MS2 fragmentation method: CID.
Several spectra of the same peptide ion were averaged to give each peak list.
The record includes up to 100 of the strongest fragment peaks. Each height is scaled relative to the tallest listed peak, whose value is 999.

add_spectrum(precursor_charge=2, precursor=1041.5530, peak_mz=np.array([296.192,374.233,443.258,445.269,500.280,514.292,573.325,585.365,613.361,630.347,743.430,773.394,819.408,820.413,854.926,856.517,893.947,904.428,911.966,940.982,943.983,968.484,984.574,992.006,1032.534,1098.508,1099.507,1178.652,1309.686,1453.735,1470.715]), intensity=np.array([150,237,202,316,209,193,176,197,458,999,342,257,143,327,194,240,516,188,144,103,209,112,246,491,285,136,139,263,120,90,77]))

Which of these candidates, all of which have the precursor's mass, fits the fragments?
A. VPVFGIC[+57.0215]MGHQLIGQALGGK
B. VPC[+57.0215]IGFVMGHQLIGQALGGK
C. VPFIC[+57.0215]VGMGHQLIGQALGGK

A.

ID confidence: 99%
Fragment ions:
| m/z | ion |
|---|---|
| 296.192 | b3 |
| 374.233 | y4 |
| 443.258 | b4 |
| 445.269 | y5 |
| 500.280 | b5 |
| 514.292 | internal PVFGI |
| 573.325 | y6 |
| 585.365 | a6 |
| 613.361 | b6 |
| 630.347 | y7 |
| 743.430 | y8 |
| 773.394 | b7 |
| 819.408 | b15++ |
| 820.413 | y16++ |
| 854.926 | b16++ |
| 856.517 | y9 |
| 893.947 | y17++ |
| 904.428 | b8 |
| 968.484 | b19++ |
| 984.574 | y10 |
| 992.006 | y19++ |
| 1032.534 | parent-H2O++ |
| 1098.508 | b10 |
| 1099.507 | b10 iso1 |
| 1178.652 | y12 |
| 1309.686 | y13 |